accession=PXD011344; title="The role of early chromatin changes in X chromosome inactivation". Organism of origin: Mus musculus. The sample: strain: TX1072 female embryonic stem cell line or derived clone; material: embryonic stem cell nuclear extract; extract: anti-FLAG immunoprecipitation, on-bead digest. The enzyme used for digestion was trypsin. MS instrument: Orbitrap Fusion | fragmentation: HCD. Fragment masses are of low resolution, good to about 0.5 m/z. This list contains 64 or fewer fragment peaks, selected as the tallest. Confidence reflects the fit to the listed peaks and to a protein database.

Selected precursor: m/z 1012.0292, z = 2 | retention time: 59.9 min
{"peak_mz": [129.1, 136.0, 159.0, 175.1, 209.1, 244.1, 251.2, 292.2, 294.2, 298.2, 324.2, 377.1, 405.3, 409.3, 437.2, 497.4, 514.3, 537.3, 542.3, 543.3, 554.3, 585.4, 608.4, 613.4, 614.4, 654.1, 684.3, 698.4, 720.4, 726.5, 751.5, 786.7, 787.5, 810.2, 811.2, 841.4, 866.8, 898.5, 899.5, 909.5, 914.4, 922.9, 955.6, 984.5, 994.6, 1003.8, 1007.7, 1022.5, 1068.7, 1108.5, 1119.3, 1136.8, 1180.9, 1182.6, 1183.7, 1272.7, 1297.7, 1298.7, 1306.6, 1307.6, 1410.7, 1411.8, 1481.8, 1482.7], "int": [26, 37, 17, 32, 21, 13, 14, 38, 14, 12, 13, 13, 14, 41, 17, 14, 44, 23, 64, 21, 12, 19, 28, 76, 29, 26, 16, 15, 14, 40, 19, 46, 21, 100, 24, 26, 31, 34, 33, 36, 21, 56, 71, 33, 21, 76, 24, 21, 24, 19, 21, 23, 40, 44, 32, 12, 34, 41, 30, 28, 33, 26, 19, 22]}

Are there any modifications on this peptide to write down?
No modifications to list.

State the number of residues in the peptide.
Number of residues: 19.

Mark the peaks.
129.1 (b2) | 136.0 (imm. Y) | 175.1 (y1) | 292.2 (b3) | 294.2 (y2-H2O) | 405.3 (b4) | 409.3 (y3) | 497.4 (y9-H2O++) | 537.3 (y5) | 542.3 (b5) | 543.3 (b5 13C) | 585.4 (a6) | 613.4 (b6) | 614.4 (b6 13C) | 698.4 (a7) | 726.5 (b7) | 751.5 (y7) | 810.2 (y15++) | 841.4 (b8) | 866.8 (y16++) | 898.5 (y8) | 955.6 (b9) | 994.6 (y9-NH3 or b10-H2O) | 1068.7 (y10) | 1108.5 (b11-NH3) | 1182.6 (y11) | 1183.7 (y11 13C) | 1272.7 (b12) | 1297.7 (y12) | 1410.7 (y13) | 1411.8 (y13 13C) | 1481.8 (y14) | 1482.7 (y14 13C)

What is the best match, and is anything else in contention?
GAYIHALDNGLFTLGAPHR (confidence 99%)

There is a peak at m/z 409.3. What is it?
The annotation at m/z 409.3 is y3, which stands for the last 3 residues (PHR), charge 1+.

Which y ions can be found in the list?
y1, y3, y5, y7, y8, y10, y11, y12, y13, y14, y15 and y16.

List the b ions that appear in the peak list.
b2, b3, b4, b5, b6, b7, b8, b9 and b12.

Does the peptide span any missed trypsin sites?
No site was missed.